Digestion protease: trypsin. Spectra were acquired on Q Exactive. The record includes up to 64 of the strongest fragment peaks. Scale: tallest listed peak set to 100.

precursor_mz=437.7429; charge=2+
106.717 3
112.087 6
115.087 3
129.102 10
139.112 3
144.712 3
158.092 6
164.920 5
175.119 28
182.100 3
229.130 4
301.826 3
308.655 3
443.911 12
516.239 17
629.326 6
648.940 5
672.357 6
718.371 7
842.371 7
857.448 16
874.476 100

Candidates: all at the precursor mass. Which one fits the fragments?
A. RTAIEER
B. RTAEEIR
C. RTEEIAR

C; RTEEIAR.

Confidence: high
Identified fragments: imm(R-NH3) = 112.087 | y1-NH3 = 158.092 | y1 = 175.119 | y2-NH3 = 229.130 | b4 = 516.239 | b5 = 629.326 | y6 = 718.371 | prec = 874.476